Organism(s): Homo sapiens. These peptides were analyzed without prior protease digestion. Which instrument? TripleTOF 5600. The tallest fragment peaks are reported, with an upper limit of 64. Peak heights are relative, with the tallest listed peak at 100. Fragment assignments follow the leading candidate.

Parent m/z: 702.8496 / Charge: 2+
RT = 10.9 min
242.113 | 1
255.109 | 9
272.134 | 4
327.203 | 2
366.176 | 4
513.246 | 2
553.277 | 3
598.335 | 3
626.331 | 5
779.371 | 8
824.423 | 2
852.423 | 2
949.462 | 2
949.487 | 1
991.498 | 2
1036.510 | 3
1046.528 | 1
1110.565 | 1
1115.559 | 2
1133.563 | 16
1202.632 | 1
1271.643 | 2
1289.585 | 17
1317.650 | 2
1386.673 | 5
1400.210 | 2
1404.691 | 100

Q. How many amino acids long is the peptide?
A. Residue count: 13.

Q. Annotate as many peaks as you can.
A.
* 553.277 = y5
* 779.371 = y7 +PE
* 949.462 = y9 +GI
* 1036.510 = y10 +S
* 1133.563 = y11 +P
* 272.134 = b2 +DR
* 513.246 = b5 +PSG
* 626.331 = b6 +I
* 852.423 = b8 +PE
* 1115.559 = y11-H2O
* 1271.643 = y12-H2O
* 255.109 = b2-NH3
* 991.498 = b9-NH3
* 598.335 = a6
* 824.423 = a8
* 1404.691 = parent
* 242.113 = int(PSG)

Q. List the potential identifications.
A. DRPSGIPERFSGS (99%)

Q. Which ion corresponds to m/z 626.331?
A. m/z 626.331 is b6: the first 6 residues (DRPSGI), charge 1+.

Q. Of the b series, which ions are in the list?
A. b2, b5, b6 and b8.